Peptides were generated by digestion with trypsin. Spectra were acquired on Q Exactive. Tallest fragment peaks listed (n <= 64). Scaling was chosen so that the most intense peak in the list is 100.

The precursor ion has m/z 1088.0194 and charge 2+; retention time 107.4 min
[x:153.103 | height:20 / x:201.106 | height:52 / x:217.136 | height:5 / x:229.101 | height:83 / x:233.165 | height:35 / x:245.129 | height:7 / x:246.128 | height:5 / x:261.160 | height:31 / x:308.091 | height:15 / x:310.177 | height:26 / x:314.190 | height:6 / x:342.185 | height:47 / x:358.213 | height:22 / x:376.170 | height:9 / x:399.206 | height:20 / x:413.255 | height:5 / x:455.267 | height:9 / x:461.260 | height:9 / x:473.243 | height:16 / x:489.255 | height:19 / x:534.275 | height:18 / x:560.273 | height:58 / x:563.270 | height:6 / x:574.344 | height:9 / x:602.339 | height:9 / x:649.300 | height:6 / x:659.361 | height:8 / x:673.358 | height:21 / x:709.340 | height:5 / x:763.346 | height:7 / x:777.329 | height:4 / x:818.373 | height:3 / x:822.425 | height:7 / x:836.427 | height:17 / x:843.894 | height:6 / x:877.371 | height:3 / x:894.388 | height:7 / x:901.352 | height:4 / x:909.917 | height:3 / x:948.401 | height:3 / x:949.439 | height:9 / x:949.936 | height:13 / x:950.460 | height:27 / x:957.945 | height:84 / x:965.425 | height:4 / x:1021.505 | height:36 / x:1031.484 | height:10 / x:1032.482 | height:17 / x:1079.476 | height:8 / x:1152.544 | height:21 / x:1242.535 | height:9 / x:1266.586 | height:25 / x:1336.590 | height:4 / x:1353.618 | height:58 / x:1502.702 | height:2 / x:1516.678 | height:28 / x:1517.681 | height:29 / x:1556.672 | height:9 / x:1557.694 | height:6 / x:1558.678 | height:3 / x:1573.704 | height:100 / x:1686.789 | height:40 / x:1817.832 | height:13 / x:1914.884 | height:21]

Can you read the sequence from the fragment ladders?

The precursor ion (m/z 1088.0194, charge 2+) has a neutral mass of 2174.024 Da.

In the y series, reading runs from the C-terminus and begins at water plus a proton (19.018):
y2 310.177: +291.159 = perhaps K + Y (order unknown)
y3 473.243: +163.066 = Y
y4 560.273: +87.030 = S
y5 673.358: +113.085 = L/I
y6 836.427: +163.069 = Y
y7 950.460: +114.033 = N
y8 1021.505: +71.045 = A
y9 1152.544: +131.039 = M
y10 1266.586: +114.042 = N
y11 1353.618: +87.032 = S
y12 1516.678: +163.060 = Y
y13 1573.704: +57.026 = G
y14 1686.789: +113.085 = L/I
y15 1817.832: +131.043 = M
y16 1914.884: +97.052 = P
The whole peptide (MH+) lies 260.15 above the last y ion, matching perhaps F + L/I (order unknown)

Here is the b series, read from the N-terminus and starting from a proton (1.007):
b2 261.160: +260.153 = perhaps F + L/I (order unknown)
b3 358.213: +97.053 = P
b4 489.255: +131.042 = M
b5 602.339: +113.084 = L/I
b6 659.361: +57.022 = G
b7 822.425: +163.064 = Y

What the steps support is [260.153 Da]PMLGYSNMANYLSY[291.159 Da]; they leave the rest open. Any L could be I.

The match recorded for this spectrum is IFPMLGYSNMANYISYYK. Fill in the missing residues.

- IF: calculated 260.152, observed 260.153
- YK: calculated 291.158, observed 291.159
Total: 2174.022 Da calculated, 2174.024 Da from the precursor.

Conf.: firm
What each peak is: 1573.704: y13 | 957.945: y16^2+ | 229.101: int. PM | 1353.618: y11 | 560.273: y4 | 201.106: int. PM-CO | 342.185: int. PML | 1686.789: y14 | 1021.505: y8 | 233.165: a2 | 261.160: b2 | 1517.681: y12 isotope | 1516.678: y12 | 950.460: y7 | 310.177: y2 | 1266.586: y10 | 358.213: b3 | 673.358: y5 | 1152.544: y9 | 1914.884: y16 | 399.206: int. PMLG | 489.255: b4 | 836.427: y6 | 473.243: y3 | 1817.832: y15 | 949.936: y16-NH3^2+ isotope | 1031.484: y17^2+ | 574.344: a5 | 1556.672: y13-NH3 | 949.439: y16-NH3^2+ | 602.339: b5 | 376.170: int. FPM | 461.260: a4 | 659.361: b6 | 822.425: b7 | 245.129: int. FP | 843.894: y14^2+ | 649.300: int. PMLGYS | 217.136: int. FP-CO | 1336.590: y11-NH3